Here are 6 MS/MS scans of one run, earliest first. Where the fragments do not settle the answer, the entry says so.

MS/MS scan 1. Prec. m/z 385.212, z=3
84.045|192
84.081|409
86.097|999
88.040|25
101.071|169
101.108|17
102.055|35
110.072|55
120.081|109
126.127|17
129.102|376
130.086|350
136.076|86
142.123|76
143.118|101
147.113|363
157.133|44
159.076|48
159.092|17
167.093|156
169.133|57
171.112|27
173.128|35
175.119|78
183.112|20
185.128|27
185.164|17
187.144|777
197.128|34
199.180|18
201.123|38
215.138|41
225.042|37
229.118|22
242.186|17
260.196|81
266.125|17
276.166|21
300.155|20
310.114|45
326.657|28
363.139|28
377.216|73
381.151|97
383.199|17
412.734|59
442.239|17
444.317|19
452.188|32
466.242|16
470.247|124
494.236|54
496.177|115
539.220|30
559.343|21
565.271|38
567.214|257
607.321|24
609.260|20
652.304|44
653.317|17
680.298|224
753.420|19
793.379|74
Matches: {"TIDAH[Carbamidomethyl]DALLK": "75%"}
Identified fragments:
84.045|192 none
84.081|409 Imm-K-NH3
86.097|999 Imm-L/I
88.040|25 Imm-D
101.071|169 none
101.108|17 Imm-K
102.055|35 none
110.072|55 Imm-H
120.081|109 none
126.127|17 none
129.102|376 y1-H2O
130.086|350 y1-NH3
136.076|86 none
142.123|76 none
143.118|101 none
147.113|363 y1
157.133|44 int(AL-CO)
159.076|48 none
159.092|17 none
167.093|156 none
169.133|57 none
171.112|27 none
173.128|35 none
175.119|78 none
183.112|20 none
185.128|27 int(AL)
185.164|17 none
187.144|777 y3(2+)
197.128|34 b2-H2O
199.180|18 none
201.123|38 int(ID-CO)
215.138|41 b2
225.042|37 none
229.118|22 int(ID)
242.186|17 y2-H2O
260.196|81 y2
266.125|17 int(AH[Carbamidomethyl])
276.166|21 none
300.155|20 int(IDA)
310.114|45 int(H[Carbamidomethyl]D)
326.657|28 none
363.139|28 none
377.216|73 y6(2+)
381.151|97 int(DAH[Carbamidomethyl])
383.199|17 none
412.734|59 y7(2+)
442.239|17 none
444.317|19 y4
452.188|32 int(AH[Carbamidomethyl]DA)
466.242|16 none
470.247|124 y8(2+)
494.236|54 int(IDAH[Carbamidomethyl])
496.177|115 int(DAH[Carbamidomethyl]D)
539.220|30 none
559.343|21 y5
565.271|38 none
567.214|257 none
607.321|24 none
609.260|20 none
652.304|44 none
653.317|17 none
680.298|224 none
753.420|19 y6
793.379|74 none

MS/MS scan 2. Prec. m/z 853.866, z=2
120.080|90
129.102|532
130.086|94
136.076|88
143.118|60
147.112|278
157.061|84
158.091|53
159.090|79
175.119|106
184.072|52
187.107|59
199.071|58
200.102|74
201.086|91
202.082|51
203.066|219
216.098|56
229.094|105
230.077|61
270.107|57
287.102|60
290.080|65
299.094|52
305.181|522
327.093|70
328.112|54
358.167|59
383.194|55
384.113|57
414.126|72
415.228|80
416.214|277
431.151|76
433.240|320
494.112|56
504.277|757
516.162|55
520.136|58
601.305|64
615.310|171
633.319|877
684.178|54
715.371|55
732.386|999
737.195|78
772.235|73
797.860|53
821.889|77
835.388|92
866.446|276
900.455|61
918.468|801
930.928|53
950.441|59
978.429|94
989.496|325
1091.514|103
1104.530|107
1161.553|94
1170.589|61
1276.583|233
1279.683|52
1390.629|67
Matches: {"SDNND[Carbamidomethyl]DAWVEAQGTK": "40%", "SDNNDD[Carbamidomethyl]AWVEAQGTK": "35%"}
Positional isomers that this scan does not fully resolve.
Identified fragments, taking the likeliest candidate:
120.080|90 none
129.102|532 y1-H2O
130.086|94 y1-NH3
136.076|88 none
143.118|60 none
147.112|278 y1
157.061|84 none
158.091|53 none
159.090|79 Imm-W
175.119|106 none
184.072|52 none
187.107|59 none
199.071|58 none
200.102|74 int(AQ)
201.086|91 int(EA)
202.082|51 int(DN-CO)
203.066|219 b2
216.098|56 none
229.094|105 int(NN)
230.077|61 int(DN)
270.107|57 none
287.102|60 none
290.080|65 none
299.094|52 none
305.181|522 y3
327.093|70 none
328.112|54 none
358.167|59 none
383.194|55 none
384.113|57 none
414.126|72 b4-NH3
415.228|80 y4-H2O
416.214|277 y4-NH3
431.151|76 b4
433.240|320 y4
494.112|56 none
504.277|757 y5
516.162|55 none
520.136|58 none
601.305|64 none
615.310|171 y6-H2O
633.319|877 y6
684.178|54 none
715.371|55 none
732.386|999 y7
737.195|78 none
772.235|73 b7-NH3
797.860|53 none
821.889|77 none
835.388|92 none
866.446|276 none
900.455|61 y8-H2O
918.468|801 y8
930.928|53 none
950.441|59 none
978.429|94 none
989.496|325 y9
1091.514|103 none
1104.530|107 y10
1161.553|94 none
1170.589|61 none
1276.583|233 y11
1279.683|52 none
1390.629|67 y12

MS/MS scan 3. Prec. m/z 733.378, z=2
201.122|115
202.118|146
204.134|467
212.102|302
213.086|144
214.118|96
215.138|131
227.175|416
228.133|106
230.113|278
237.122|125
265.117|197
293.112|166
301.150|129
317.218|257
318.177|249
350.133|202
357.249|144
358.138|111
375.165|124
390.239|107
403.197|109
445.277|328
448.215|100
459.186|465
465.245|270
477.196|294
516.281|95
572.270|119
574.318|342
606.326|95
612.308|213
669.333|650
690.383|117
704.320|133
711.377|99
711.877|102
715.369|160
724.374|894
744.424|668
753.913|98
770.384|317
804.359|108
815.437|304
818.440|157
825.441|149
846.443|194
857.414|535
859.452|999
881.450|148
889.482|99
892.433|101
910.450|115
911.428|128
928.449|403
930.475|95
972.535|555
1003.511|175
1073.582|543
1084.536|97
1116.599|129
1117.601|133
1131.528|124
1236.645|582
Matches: unknown

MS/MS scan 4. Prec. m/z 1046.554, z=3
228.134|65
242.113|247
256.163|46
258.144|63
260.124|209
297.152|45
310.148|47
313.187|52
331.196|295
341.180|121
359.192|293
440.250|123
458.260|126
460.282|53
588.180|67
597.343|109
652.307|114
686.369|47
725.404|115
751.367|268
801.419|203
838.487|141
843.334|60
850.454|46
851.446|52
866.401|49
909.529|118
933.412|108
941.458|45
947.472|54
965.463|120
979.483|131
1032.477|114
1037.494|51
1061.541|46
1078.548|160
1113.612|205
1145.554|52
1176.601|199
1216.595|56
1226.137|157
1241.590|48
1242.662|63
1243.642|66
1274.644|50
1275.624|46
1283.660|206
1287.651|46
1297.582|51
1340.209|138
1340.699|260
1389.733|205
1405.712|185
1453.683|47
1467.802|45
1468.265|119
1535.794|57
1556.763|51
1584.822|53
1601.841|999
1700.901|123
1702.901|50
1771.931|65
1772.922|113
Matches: {"TTGVVLDVGEGVTHAVPVYEGFALQHSVVR isolated at M+1": "99%"}
PTMs: none
Identified fragments:
228.134|65 none
242.113|247 b3-H2O
256.163|46 int(GVV)
258.144|63 int(TGV)
260.124|209 b3
297.152|45 none
310.148|47 int(THA)
313.187|52 int(ALQ)
331.196|295 a4
341.180|121 b4-H2O
359.192|293 b4
440.250|123 b5-H2O
458.260|126 b5
460.282|53 y4
588.180|67 none
597.343|109 y5
652.307|114 none
686.369|47 b7
725.404|115 y6
751.367|268 none
801.419|203 y14(2+)
838.487|141 y7
843.334|60 none
850.454|46 none
851.446|52 none
866.401|49 none
909.529|118 y8
933.412|108 none
941.458|45 none
947.472|54 none
965.463|120 none
979.483|131 none
1032.477|114 none
1037.494|51 none
1061.541|46 none
1078.548|160 none
1113.612|205 y10
1145.554|52 none
1176.601|199 y22(2+)
1216.595|56 none
1226.137|157 y23(2+)
1241.590|48 none
1242.662|63 y11
1243.642|66 none
1274.644|50 y24-H2O(2+)
1275.624|46 none
1283.660|206 y24(2+)
1287.651|46 none
1297.582|51 none
1340.209|138 y25(2+)
1340.699|260 none
1389.733|205 y26(2+)
1405.712|185 y12
1453.683|47 none
1467.802|45 y28(2+)
1468.265|119 none
1535.794|57 b16
1556.763|51 none
1584.822|53 y14-NH3
1601.841|999 y14
1700.901|123 y15
1702.901|50 none
1771.931|65 y16
1772.922|113 y16 M+1

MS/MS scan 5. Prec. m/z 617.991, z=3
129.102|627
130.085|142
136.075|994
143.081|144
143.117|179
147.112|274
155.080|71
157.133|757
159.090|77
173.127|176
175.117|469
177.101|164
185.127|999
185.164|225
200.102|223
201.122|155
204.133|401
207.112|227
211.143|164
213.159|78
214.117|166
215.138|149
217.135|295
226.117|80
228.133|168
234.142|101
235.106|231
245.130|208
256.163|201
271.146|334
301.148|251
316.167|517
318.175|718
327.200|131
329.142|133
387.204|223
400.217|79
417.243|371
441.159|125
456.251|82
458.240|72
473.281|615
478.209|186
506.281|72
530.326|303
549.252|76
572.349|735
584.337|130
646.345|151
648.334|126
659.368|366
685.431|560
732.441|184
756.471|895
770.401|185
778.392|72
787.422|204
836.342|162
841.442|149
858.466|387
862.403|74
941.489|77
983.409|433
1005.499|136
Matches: {"LAMLAAAGFM[Oxidation]AQELVNGK isolated at M+1": "99%"}
PTMs: oxidation on M10
Identified fragments:
129.102|627 y1-H2O
130.085|142 y1-NH3
136.075|994 none
143.081|144 none
143.117|179 none
147.112|274 y1
155.080|71 none
157.133|757 a2
159.090|77 none
173.127|176 none
175.117|469 none
177.101|164 none
185.127|999 b2
185.164|225 none
200.102|223 int(AAG)
201.122|155 none
204.133|401 y2
207.112|227 none
211.143|164 none
213.159|78 none
214.117|166 int(AAA)
215.138|149 none
217.135|295 none
226.117|80 none
228.133|168 none
234.142|101 none
235.106|231 none
245.130|208 none
256.163|201 int(LAA)
271.146|334 none
301.148|251 y3-NH3
316.167|517 b3
318.175|718 y3
327.200|131 int(LVN)
329.142|133 int(AQE)
387.204|223 int(AMLA)
400.217|79 y4-NH3
417.243|371 y4
441.159|125 none
456.251|82 none
458.240|72 none
473.281|615 none
478.209|186 none
506.281|72 none
530.326|303 y5
549.252|76 none
572.349|735 none
584.337|130 none
646.345|151 none
648.334|126 none
659.368|366 y6
685.431|560 none
732.441|184 none
756.471|895 none
770.401|185 y7-NH3
778.392|72 none
787.422|204 y7
836.342|162 none
841.442|149 y8-NH3
858.466|387 y8
862.403|74 none
941.489|77 none
983.409|433 none
1005.499|136 y9

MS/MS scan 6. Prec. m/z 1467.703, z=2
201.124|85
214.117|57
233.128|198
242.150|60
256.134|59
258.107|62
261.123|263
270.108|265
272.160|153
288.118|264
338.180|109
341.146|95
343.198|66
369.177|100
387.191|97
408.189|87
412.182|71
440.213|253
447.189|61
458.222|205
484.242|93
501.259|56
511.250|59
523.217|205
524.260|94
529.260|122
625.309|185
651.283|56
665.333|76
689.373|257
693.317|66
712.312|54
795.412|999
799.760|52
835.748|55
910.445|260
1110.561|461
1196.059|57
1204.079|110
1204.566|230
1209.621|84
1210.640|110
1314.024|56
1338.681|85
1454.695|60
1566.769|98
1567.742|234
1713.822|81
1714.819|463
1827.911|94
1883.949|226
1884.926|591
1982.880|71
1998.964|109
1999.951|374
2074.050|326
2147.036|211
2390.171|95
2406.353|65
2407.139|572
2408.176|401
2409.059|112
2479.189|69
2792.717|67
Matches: {"ADTVAAPYFNGIFNN[Deamidated]EVSIDGLTWYR": "65%", "ADTVAAPYFNGIFN[Deamidated]NEVSIDGLTWYR": "30%"}
Positional isomers that this scan does not fully resolve.
Identified fragments, taking the likeliest candidate:
201.124|85 int(TV)
214.117|57 none
233.128|198 int(PY-CO)
242.150|60 int(VAA)
256.134|59 none
258.107|62 none
261.123|263 int(PY)
270.108|265 b3-H2O
272.160|153 int(TVA)
288.118|264 b3
338.180|109 y2
341.146|95 none
343.198|66 int(TVAA)
369.177|100 b4-H2O
387.191|97 b4
408.189|87 none
412.182|71 none
440.213|253 b5-H2O
447.189|61 none
458.222|205 b5
484.242|93 none
501.259|56 none
511.250|59 b6-H2O
523.217|205 none
524.260|94 y3
529.260|122 b6
625.309|185 y4
651.283|56 none
665.333|76 none
689.373|257 none
693.317|66 none
712.312|54 none
795.412|999 y6
799.760|52 none
835.748|55 none
910.445|260 y7
1110.561|461 y9
1196.059|57 none
1204.079|110 none
1204.566|230 none
1209.621|84 y10
1210.640|110 none
1314.024|56 none
1338.681|85 y11
1454.695|60 none
1566.769|98 none
1567.742|234 y13
1713.822|81 none
1714.819|463 y14
1827.911|94 y15
1883.949|226 none
1884.926|591 y16
1982.880|71 none
1998.964|109 y17
1999.951|374 none
2074.050|326 none
2147.036|211 none
2390.171|95 none
2406.353|65 none
2407.139|572 none
2408.176|401 none
2409.059|112 none
2479.189|69 none
2792.717|67 none

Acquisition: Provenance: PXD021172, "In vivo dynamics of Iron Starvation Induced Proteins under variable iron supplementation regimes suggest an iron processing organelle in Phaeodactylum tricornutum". Taxon: Phaeodactylum tricornutum. Conditions of this sample: material: cells. Digested with trypsin. Instrument = Q Exactive Plus.